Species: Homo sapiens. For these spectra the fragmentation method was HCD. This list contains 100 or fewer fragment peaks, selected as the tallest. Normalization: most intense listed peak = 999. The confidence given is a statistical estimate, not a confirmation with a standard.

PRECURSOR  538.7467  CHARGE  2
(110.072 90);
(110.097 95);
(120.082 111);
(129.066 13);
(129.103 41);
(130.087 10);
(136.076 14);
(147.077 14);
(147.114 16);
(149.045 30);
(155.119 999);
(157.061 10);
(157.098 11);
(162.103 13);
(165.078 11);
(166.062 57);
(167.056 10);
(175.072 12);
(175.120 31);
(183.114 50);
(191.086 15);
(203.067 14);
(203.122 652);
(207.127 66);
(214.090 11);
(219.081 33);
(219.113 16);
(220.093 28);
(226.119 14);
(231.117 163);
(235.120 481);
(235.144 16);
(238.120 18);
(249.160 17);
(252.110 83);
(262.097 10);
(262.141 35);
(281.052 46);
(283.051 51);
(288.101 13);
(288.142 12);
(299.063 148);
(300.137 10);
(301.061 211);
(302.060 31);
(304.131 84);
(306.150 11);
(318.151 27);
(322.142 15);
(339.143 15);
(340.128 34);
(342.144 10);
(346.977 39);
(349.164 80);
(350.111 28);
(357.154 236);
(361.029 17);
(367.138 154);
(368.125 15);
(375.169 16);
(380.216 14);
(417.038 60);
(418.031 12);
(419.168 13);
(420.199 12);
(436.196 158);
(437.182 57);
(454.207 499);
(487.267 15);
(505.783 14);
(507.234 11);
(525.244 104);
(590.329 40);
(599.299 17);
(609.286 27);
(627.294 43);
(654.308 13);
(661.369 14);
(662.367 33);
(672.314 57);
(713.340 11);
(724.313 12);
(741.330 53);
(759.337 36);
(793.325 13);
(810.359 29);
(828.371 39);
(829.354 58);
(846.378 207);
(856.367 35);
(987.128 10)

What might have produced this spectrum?
VMSSFAPHNS - high, 99%

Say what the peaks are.
110.072 [imm H], 120.082 [imm F], 147.077 [int(SS-CO)], 157.061 [int(SS-H2O)], 175.072 [int(SS)], 191.086 [int(MS-CO)], 203.067 [y2-NH3], 203.122 [a2], 207.127 [int(PH-CO)], 219.081 [int(MS)], 219.113 [int(FA)], 220.093 [y2], 231.117 [b2], 235.120 [int(PH)], 252.110 [int(HN)], 300.137 [b3-H2O], 304.131 [int(SSF-H2O)], 318.151 [b3], 322.142 [int(SSF)], 339.143 [y3-H2O], 340.128 [y3-NH3], 349.164 [int(PHN)], 357.154 [y3], 420.199 [b8-H2O++], 436.196 [y4-H2O], 437.182 [y4-NH3], 454.207 [y4], 507.234 [y5-H2O], 525.244 [y5], 654.308 [y6-H2O], 672.314 [y6], 741.330 [y7-H2O], 828.371 [y8-H2O], 829.354 [y8-NH3], 846.378 [y8]

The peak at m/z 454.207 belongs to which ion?
That's y4 at m/z 454.207, in other words the last 4 residues (PHNS), charge 1+.